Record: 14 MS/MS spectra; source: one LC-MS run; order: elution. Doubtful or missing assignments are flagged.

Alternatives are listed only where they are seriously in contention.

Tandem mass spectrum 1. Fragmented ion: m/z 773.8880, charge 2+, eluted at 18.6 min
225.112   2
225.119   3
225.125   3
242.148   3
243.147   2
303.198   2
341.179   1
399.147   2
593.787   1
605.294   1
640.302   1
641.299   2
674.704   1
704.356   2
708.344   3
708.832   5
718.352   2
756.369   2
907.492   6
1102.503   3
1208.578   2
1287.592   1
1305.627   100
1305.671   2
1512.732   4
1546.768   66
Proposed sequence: IQPEGDPDKTYVGK [60%]
Peaks accounted for: 225.13 -> b2-NH3+; 242.15 -> b2+; 303.20 -> y3+; 341.18 -> int. PDK; 399.15 -> int. PEGD; 605.29 -> int. PDKTY; 640.30 -> b6+; 704.36 -> int. PDKTYV; 708.34 -> y13-H2O++; 708.83 -> y13-NH3++; 907.49 -> y8+; 1208.58 -> y11+; 1305.63 -> y12+; 1546.77 -> prec+

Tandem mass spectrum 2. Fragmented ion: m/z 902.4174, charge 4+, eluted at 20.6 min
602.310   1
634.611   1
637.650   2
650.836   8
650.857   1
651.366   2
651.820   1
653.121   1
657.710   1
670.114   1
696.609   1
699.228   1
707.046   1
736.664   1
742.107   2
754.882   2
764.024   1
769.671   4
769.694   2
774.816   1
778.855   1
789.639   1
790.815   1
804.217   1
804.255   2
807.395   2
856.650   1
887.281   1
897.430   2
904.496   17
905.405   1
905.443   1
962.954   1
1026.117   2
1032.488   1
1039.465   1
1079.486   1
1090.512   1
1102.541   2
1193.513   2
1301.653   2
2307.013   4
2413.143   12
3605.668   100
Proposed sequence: MPGPEQ[+0.9840]AAPQADPHAGHHMHHAPPPIPTDHAAER [20%]; else MPGPEQAAPQ[+0.9840]ADPHAGHHMHHAPPPIPTDHAAER [20%]; else MPGPEQAAPQADPHAGHHMHHAPPPIPTDHAAER via the M+1 peak [10%]
Peaks accounted for, taking the likeliest candidate: 602.31 -> y11++; 650.84 -> y12++; 754.88 -> y14++; 769.67 -> b22+++; 778.86 -> b16++; 1032.49 -> y29+++; 1079.49 -> b11+; 1193.51 -> b23-H2O++; 2307.01 -> b22+; 2413.14 -> y22+

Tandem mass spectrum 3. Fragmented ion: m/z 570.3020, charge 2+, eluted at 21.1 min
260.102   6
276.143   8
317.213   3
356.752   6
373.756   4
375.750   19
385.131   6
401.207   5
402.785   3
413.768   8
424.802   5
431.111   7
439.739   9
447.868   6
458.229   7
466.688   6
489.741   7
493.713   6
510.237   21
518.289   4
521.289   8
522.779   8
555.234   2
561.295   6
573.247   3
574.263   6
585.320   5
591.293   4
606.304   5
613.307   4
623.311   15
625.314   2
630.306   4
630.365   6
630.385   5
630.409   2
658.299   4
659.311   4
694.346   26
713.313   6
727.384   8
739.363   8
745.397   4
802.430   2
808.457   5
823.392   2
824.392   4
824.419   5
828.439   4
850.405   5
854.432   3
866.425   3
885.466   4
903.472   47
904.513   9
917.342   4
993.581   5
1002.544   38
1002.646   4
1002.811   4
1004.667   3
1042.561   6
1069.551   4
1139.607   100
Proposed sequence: HVTGDIAEAVK [99%]
Mods: none
Source protein: prephenate dehydrogenase (CCNA_02307, A0A0H3CA35)
Location: 57-67
Peptide ends: one end was not made by the enzyme
Peaks accounted for: 317.21 -> y3+; 510.24 -> b5+; 561.30 -> prec-H2O++; 623.31 -> b6+; 630.39 -> y6+; 694.35 -> b7+; 727.38 -> y7-H2O+; 745.40 -> y7+; 802.43 -> y8+; 823.39 -> b8+; 885.47 -> y9-H2O+; 903.47 -> y9+; 1002.54 -> y10+; 1139.61 -> prec+

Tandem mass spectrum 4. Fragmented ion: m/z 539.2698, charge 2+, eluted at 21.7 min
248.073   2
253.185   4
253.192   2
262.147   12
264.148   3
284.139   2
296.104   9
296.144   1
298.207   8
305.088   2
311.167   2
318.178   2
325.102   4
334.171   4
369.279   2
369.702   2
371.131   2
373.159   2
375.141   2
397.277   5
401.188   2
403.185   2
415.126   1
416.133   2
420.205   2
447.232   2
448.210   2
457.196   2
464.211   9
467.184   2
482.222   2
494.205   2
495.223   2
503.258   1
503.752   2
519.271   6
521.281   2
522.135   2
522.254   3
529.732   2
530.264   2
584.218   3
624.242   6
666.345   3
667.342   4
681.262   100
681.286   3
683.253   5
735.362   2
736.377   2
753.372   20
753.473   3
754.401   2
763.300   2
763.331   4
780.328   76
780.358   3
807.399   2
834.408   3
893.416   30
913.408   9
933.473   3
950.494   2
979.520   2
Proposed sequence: AIIVGC[+57.0215]SDSR [99%]
Mods: carbamidomethylation on C6
Source protein: carbonic anhydrase (CCNA_03687, A0A0H3CE14)
Location: 122-131
Peptide ends: one end was not made by the enzyme
Peaks accounted for: 262.15 -> y2+; 298.21 -> b3+; 305.09 -> int. GC[+57.0215]S; 397.28 -> b4+; 464.21 -> y4+; 503.75 -> y9++; 530.26 -> prec-H2O++; 624.24 -> y5+; 681.26 -> y6+; 763.30 -> y7-NH3+; 780.33 -> y7+; 893.42 -> y8+

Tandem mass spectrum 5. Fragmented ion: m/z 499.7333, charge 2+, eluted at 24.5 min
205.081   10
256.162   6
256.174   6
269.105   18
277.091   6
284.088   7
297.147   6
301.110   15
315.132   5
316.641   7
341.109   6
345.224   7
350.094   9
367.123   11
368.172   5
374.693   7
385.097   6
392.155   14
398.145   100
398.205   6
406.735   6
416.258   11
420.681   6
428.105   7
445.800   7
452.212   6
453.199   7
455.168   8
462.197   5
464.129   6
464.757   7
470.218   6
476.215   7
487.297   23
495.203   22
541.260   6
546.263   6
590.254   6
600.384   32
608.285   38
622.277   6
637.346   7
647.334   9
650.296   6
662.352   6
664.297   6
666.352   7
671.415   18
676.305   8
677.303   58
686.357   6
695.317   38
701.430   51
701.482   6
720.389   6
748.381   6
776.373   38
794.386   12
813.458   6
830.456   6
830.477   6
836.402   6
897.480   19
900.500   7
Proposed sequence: MHEPISVGE [99%]
Mods: none
Source protein: MarR-family HTH transcriptional regulator / N-acyltransferase (CCNA_03989, A0A0H3J4B5)
Location: 53-61
Peptide ends: one end was not made by the enzyme
Peaks accounted for: 205.08 -> y2+; 269.11 -> b2+; 398.15 -> b3+; 495.20 -> b4+; 608.29 -> b5+; 677.30 -> b6-H2O+; 695.32 -> b6+; 776.37 -> b7-H2O+; 794.39 -> b7+

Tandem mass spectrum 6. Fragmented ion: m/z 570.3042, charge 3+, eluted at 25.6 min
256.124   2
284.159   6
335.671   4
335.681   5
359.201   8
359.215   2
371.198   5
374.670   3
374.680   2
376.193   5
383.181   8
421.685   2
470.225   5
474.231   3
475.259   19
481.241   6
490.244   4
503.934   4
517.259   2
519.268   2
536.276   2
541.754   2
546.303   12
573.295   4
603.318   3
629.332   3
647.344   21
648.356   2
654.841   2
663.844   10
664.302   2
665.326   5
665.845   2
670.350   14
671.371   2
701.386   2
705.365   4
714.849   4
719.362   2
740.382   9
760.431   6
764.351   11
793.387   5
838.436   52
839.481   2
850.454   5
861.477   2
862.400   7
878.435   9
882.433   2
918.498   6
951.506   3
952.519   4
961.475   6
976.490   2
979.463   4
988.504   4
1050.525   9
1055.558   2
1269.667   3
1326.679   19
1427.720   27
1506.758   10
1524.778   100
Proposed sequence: AIPTGVDHGTITAVSGGR [99%]
Mods: none
Source protein: Poly(A) polymerase/tRNA-nucleotidyltransferase (CCNA_00413, A0A0H3C6S6)
Location: 74-91
Peaks accounted for: 376.19 -> y4+; 470.23 -> int. PTGVD; 475.26 -> y5+; 546.30 -> y6+; 573.30 -> b12-H2O++; 629.33 -> y7-H2O+; 647.34 -> y7+; 654.84 -> y14-H2O++; 663.84 -> y14++; 705.37 -> y15-H2O++; 760.43 -> y8+; 861.48 -> y9+; 918.50 -> y10+; 1055.56 -> y11+; 1269.67 -> y13+; 1326.68 -> y14+; 1427.72 -> y15+; 1506.76 -> y16-H2O+; 1524.78 -> y16+

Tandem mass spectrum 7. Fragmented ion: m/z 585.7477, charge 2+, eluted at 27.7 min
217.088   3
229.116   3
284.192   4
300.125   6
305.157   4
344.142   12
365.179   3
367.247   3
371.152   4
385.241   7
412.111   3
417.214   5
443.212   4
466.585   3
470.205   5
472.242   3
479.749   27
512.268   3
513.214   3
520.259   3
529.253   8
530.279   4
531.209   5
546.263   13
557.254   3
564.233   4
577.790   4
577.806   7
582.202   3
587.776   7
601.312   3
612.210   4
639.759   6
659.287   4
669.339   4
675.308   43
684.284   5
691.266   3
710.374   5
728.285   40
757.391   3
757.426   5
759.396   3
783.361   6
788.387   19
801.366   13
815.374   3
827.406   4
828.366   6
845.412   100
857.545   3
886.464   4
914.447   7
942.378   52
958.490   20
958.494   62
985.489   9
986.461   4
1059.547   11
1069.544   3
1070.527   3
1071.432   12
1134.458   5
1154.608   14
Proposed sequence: not identified

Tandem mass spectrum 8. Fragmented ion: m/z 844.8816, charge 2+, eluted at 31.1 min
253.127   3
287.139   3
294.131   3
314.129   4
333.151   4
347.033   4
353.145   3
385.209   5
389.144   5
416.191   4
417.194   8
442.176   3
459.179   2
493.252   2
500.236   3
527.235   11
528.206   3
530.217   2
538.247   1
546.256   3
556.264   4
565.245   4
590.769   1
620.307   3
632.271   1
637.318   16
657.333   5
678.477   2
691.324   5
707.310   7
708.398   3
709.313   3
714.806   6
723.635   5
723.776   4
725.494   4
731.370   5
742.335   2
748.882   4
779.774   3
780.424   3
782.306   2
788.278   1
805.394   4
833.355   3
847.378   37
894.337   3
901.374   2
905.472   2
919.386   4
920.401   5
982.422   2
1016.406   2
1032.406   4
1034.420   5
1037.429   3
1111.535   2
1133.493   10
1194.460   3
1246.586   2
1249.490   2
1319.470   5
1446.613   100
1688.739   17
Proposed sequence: EIPDTVDPDGAYYPH [90%]
Mods: none
Source protein: Isoleucine--tRNA ligase (ileS, Q9AAA5)
Location: 376-390
Peptide ends: one end was not made by the enzyme
Peaks accounted for: 253.13 -> y2+; 416.19 -> y3+; 538.25 -> b5-H2O+; 556.26 -> b5+; 637.32 -> b6-H2O+; 707.31 -> y6+; 714.81 -> y13-H2O++; 901.37 -> y8-H2O+; 919.39 -> y8+; 982.42 -> b9+; 1016.41 -> y9-H2O+; 1034.42 -> y9+; 1133.49 -> y10+; 1446.61 -> y13+; 1688.74 -> prec+

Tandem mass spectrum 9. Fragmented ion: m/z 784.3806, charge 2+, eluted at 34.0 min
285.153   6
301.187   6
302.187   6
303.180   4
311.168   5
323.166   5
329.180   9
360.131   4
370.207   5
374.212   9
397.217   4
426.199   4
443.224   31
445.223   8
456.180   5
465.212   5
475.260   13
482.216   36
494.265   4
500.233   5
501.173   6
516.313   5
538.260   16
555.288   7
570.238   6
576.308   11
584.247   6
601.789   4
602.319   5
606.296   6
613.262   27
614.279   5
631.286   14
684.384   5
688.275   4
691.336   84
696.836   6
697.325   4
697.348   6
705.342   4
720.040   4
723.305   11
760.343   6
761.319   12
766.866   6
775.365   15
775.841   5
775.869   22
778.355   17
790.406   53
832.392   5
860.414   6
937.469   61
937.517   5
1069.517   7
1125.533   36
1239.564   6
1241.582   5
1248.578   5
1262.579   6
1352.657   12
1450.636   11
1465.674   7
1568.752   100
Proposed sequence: TGGLNGMFVDTTAQR [99%]
Mods: none
Source protein: Bifunctional protein PutA (putA, A0A0H3C5Q1)
Location: 790-804
Peptide ends: one end was not made by the enzyme
Peaks accounted for: 285.15 -> int. GLN; 301.19 -> a4+; 303.18 -> y2+; 311.17 -> b4-H2O+; 329.18 -> b4+; 374.21 -> y3+; 426.20 -> b5-NH3+; 443.22 -> b5+; 475.26 -> y4+; 576.31 -> y5+; 631.29 -> b7+; 691.34 -> y6+; 696.84 -> y13-NH3++; 705.34 -> y13++; 760.34 -> b8-H2O+; 761.32 -> b8-NH3+; 775.37 -> prec-H2O++; 775.87 -> prec-NH3++; 778.36 -> b8+; 790.41 -> y7+; 937.47 -> y8+; 1125.53 -> y10+; 1239.56 -> y11+; 1352.66 -> y12+

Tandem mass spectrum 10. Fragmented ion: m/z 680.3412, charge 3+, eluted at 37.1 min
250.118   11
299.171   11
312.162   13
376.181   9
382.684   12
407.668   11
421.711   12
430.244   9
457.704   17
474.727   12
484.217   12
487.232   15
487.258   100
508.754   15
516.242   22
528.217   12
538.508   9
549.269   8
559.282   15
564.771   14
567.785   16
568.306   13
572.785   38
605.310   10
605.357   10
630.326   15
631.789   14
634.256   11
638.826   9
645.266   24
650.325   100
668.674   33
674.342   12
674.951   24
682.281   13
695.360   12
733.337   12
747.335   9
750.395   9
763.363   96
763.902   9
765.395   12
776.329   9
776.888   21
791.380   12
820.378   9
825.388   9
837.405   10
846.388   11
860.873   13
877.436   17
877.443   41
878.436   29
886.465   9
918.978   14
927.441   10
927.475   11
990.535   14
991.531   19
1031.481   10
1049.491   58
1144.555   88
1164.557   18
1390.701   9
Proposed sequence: NALDKDYQTILNYGTPGR [99%]
Mods: none
Source protein: Vitamin B12 receptor (CCNA_01826, A0A0H3C7I0)
Location: 623-640
Peptide ends: one end was not made by the enzyme
Peaks accounted for: 299.17 -> b3+; 312.16 -> y3-NH3+; 382.68 -> y7++; 430.24 -> y4+; 474.73 -> b8++; 487.26 -> y5+; 516.24 -> b9-H2O++; 572.79 -> b10-H2O++; 650.33 -> y6+; 674.34 -> prec-H2O+++; 695.36 -> b12++; 747.34 -> y7-NH3+; 776.89 -> b13++; 820.38 -> b7+; 877.44 -> y8+; 918.98 -> y16-NH3++; 927.48 -> y16++; 990.54 -> y9+; 1031.48 -> b9-H2O+; 1049.49 -> b9+; 1144.56 -> b10-H2O+

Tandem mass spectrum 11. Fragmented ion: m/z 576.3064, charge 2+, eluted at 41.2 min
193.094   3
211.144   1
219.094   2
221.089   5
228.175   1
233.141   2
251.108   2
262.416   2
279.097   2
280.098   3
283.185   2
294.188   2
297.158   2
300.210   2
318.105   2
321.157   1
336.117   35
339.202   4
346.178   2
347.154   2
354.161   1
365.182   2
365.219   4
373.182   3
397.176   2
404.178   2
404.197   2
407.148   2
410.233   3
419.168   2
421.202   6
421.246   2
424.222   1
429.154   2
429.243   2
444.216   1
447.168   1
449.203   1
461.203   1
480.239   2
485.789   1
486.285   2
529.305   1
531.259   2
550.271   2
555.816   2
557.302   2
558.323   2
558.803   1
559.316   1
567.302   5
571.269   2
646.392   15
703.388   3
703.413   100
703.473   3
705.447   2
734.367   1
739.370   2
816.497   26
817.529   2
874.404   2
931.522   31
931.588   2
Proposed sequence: GYDLGAPLAFK [99%]
Mods: none
Source protein: Homoserine kinase (thrB, B8H4W6)
Location: 18-28
Peptide ends: one end was not made by the enzyme
Peaks accounted for: 193.09 -> a2+; 211.14 -> int. PL; 221.09 -> b2+; 279.10 -> int. YD; 318.11 -> b3-H2O+; 336.12 -> b3+; 339.20 -> int. LGAP; 365.22 -> y3+; 449.20 -> b4+; 558.32 -> y5-NH3+; 567.30 -> prec-H2O++; 646.39 -> y6+; 703.41 -> y7+; 816.50 -> y8+; 931.52 -> y9+

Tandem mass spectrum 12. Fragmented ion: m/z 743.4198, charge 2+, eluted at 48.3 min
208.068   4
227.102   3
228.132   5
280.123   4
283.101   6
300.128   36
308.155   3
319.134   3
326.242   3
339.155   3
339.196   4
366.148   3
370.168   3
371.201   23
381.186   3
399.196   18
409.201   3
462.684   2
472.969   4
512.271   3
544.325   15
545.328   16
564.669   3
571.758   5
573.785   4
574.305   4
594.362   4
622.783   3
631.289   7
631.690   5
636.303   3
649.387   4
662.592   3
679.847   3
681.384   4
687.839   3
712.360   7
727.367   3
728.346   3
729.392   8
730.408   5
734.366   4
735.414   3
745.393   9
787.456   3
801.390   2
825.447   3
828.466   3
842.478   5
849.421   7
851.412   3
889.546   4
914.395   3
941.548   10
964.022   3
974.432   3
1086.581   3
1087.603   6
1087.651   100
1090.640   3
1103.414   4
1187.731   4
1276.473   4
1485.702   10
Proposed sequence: GNQVPTFGNLVLVK [50%]
Peaks accounted for: 228.13 -> int. QV; 283.10 -> b3-NH3+; 300.13 -> b3+; 326.24 -> int. LVL; 371.20 -> a4+; 381.19 -> b4-H2O+; 399.20 -> b4+; 544.33 -> y10++; 801.39 -> b8+; 889.55 -> y8+; 1087.65 -> y10+

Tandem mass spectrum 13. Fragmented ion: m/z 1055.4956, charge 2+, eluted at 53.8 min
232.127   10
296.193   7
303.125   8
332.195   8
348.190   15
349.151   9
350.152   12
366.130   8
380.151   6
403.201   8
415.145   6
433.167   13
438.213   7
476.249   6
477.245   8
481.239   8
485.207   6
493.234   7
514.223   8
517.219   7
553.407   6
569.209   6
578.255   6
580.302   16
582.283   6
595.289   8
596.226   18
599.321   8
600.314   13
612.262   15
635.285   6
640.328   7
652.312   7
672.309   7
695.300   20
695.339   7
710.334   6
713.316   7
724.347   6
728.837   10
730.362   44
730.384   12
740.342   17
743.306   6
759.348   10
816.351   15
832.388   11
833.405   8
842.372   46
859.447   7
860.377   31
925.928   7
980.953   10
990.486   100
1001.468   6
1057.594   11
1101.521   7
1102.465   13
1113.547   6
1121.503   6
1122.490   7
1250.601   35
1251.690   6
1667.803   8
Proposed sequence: VYSDFTFPYPYPVSQSVN [90%]
Mods: none
Source protein: Membrane alanine aminopeptidase (CCNA_01202, A0A0H3C5Y0)
Location: 387-404
Peptide ends: one end was not made by the enzyme
Peaks accounted for: 232.13 -> y2+; 366.13 -> int. YSD; 517.22 -> y5-NH3+; 612.26 -> b5+; 695.30 -> b6-H2O+; 713.32 -> b6+; 730.36 -> y7+; 832.39 -> a7+; 842.37 -> b7-H2O+; 860.38 -> b7+; 990.49 -> y9+; 1102.47 -> b9-H2O+; 1250.60 -> y11+

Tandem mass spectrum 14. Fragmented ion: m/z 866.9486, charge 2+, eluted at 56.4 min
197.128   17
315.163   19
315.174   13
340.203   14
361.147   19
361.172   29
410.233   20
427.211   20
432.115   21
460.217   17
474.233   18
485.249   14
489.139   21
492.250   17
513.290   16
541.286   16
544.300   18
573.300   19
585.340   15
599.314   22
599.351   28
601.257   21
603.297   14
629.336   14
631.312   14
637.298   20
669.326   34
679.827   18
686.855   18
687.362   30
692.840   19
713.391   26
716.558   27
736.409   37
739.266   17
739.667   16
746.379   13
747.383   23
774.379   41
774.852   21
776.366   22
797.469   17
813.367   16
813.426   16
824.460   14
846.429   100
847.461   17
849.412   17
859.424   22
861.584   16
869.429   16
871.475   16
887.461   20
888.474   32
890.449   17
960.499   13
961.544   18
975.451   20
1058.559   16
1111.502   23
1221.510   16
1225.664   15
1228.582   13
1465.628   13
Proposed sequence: SNLVGM[+15.9949]GVLPLQFVQD [55%]
Peaks accounted for: 315.16 -> b3+; 361.17 -> y3+; 601.26 -> b6-NH3+; 746.38 -> a8+; 774.38 -> b8+; 846.43 -> y7+; 887.46 -> b9+; 1225.66 -> b12+

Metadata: Derived from Caulobacter vibrioides NA1000. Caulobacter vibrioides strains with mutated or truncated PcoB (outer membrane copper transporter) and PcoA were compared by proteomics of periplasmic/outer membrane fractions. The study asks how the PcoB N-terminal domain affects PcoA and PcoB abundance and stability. Sample details: strain: NA1000; medium: PYE. Protein digestion was performed with trypsin. Source instrument: timsTOF Pro.